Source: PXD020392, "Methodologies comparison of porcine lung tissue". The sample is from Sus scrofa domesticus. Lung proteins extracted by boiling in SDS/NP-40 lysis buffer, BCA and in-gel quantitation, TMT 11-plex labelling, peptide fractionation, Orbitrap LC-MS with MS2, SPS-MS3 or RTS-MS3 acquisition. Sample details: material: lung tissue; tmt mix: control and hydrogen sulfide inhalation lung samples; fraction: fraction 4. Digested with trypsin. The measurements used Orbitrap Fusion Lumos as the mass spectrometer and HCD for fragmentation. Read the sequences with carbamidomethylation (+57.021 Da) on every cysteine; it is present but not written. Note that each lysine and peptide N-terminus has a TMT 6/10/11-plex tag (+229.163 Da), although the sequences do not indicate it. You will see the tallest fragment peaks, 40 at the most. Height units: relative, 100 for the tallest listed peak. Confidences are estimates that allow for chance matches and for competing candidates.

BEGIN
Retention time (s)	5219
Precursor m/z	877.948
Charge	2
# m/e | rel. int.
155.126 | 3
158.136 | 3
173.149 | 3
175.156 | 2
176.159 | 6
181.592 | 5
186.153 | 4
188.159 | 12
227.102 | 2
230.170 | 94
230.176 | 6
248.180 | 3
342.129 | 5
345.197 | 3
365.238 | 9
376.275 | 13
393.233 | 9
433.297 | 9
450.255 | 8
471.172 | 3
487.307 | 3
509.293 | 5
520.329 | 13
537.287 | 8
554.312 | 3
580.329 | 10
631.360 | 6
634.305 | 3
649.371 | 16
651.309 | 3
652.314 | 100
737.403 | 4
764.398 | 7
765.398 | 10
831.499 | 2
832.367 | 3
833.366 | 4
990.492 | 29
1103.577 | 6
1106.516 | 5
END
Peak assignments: [(227.102, "internal PE"), (230.170, "cleaved tag"), (342.129, "internal PED"), (365.238, "a1"), (376.275, "y1"), (393.233, "b1"), (433.297, "y2"), (450.255, "b2"), (471.172, "internal PEDE"), (509.293, "a3"), (520.329, "y3"), (537.287, "b3"), (631.360, "y4-H2O"), (634.305, "b4-H2O"), (649.371, "y4"), (652.314, "b4"), (737.403, "a5"), (764.398, "y5"), (765.398, "b5"), (990.492, "y7"), (1103.577, "y8"), (1106.516, "b8")]
Proposed peptides:
1. YGSDIPEDESGK (99%)
Formula: C70[13C]8H121N15[15N]2O28
Cleavages seen: 10 of 11
Observed mass: 1753.881 Da
Stretches of unproven order: P6-E7